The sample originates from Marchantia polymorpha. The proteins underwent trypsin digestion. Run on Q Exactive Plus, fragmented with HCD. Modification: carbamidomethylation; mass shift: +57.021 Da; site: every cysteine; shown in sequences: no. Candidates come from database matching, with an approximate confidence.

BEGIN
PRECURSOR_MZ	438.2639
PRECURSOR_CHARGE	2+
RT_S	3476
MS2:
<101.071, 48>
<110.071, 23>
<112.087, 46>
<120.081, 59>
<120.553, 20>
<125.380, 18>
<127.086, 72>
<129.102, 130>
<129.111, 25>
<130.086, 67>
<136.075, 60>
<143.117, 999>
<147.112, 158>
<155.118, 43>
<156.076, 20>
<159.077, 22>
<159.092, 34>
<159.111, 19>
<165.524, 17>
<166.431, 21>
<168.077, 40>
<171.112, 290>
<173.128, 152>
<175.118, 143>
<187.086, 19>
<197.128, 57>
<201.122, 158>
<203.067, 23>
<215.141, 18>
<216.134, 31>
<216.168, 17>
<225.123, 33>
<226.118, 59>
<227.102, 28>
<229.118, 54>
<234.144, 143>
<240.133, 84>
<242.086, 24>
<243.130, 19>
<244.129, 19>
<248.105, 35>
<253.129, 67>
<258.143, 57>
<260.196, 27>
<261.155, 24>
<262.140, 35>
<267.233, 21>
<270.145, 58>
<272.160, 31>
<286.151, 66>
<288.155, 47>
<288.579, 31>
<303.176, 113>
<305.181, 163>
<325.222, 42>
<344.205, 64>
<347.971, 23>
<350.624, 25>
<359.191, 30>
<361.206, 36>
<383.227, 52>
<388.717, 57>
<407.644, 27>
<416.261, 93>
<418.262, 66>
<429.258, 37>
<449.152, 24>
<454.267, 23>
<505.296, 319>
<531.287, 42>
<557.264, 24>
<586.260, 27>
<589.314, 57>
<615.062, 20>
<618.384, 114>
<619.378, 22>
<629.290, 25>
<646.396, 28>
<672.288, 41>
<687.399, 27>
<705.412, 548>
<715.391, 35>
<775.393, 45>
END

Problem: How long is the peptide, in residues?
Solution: 9 residues.

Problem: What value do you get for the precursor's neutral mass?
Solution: The value is 874.513 Da, the product of (m/z − 1.00728) and 2.

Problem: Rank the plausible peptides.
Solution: GLSLSLASK 0.99

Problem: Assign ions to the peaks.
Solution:
  147.112 y1
  234.144 y2
  305.181 y3
  418.262 y4
  505.296 y5
  618.384 y6
  705.412 y7
  171.112 b2
  258.143 b3
  129.102 y1-H2O
  130.086 y1-NH3
  216.134 y2-H2O
  288.155 y3-NH3
  201.122 y4-NH3++
  687.399 y7-H2O
  344.205 y7-H2O++
  240.133 b3-H2O
  143.117 a2
  429.258 precursor-H2O++
  159.077 int. AS
  272.160 int. SLA
  359.191 int. SLAS

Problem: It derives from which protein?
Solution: Enoyl reductase (ER) domain-containing protein (AXG93_4875s1150, A0A176WQ20), residues 87 to 95 (shared; other genes: 1).